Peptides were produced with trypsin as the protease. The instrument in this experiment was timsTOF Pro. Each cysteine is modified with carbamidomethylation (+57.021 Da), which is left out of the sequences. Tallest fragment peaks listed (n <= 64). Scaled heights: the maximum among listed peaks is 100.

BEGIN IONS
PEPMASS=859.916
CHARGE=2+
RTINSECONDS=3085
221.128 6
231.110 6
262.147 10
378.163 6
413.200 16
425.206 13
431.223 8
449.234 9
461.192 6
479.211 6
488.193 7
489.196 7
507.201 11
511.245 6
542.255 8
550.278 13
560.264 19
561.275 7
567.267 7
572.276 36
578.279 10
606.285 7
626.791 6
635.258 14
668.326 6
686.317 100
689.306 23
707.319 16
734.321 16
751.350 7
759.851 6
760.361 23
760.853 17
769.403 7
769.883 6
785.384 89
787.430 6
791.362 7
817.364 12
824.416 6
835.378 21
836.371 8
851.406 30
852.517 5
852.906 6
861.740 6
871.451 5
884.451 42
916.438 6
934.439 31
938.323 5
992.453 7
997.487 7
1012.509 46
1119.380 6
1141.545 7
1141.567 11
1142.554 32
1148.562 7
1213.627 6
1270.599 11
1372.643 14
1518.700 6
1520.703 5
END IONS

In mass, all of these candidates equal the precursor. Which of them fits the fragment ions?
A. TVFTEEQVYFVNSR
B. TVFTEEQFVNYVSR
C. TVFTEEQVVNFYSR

Chosen: C (TVFTEEQVVNFYSR). How many b and y ions does each candidate match? 14 for A, 12 for B and 16 for C.

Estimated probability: 0.99
What each peak is: 262.147 = y2 | 425.206 = y3 | 572.276 = y4 | 686.317 = y5 | 785.384 = y6 | 884.451 = y7 | 1012.509 = y8 | 1141.567 = y9 | 1270.599 = y10 | 1518.700 = y12 | 759.851 = y12^2 | 449.234 = b4 | 578.279 = b5 | 707.319 = b6 | 835.378 = b7 | 934.439 = b8 | 626.791 = y10-H2O^2 | 751.350 = y12-NH3^2 | 431.223 = b4-H2O | 560.264 = b5-H2O | 689.306 = b6-H2O | 817.364 = b7-H2O | 916.438 = b8-H2O | 550.278 = a5 | 851.406 = p-NH3^2 | 378.163 = FTE internal | 488.193 = TEEQ internal | 507.201 = FTEE internal